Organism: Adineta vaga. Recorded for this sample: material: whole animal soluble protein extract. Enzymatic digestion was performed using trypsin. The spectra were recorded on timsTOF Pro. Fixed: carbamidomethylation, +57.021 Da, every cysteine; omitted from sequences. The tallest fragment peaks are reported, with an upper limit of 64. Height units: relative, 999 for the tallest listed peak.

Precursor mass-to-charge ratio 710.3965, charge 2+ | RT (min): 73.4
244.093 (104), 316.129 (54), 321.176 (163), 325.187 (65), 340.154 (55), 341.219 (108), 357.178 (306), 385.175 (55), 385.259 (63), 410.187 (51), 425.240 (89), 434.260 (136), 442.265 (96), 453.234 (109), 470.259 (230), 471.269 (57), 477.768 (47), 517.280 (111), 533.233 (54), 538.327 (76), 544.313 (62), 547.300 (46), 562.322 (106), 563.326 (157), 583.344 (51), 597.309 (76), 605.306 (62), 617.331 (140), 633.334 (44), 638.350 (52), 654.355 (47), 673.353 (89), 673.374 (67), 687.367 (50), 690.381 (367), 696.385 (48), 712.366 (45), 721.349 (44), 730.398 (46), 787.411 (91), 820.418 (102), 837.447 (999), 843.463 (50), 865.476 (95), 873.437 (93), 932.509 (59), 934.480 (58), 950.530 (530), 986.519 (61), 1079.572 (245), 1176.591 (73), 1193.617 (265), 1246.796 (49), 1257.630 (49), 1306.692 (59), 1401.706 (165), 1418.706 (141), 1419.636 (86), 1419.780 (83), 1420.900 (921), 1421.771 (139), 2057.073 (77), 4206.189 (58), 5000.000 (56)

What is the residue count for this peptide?
It has 12 residues.

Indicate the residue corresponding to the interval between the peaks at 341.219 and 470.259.
Gap of 129.040 observed, consistent with residue mass 129.043 for glutamate (E).

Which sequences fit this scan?
LLNELFQQISSK (high)

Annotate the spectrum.
321.176 y3 | 434.260 y4 | 562.322 y5 | 690.381 y6 | 837.447 y7 | 950.530 y8 | 1079.572 y9 | 1193.617 y10 | 597.309 y10^2 | 1306.692 y11 | 341.219 b3 | 470.259 b4 | 583.344 b5 | 986.519 b8 | 544.313 y5-18 | 673.353 y6-17 | 820.418 y7-17 | 932.509 y8-18 | 1176.591 y10-17 | 453.234 b4-17 | 442.265 a4 | 1419.780 p | 244.093 int(NE) | 357.178 int(LNE) | 517.280 int(LFQQ)

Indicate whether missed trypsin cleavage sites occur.
Count: 0.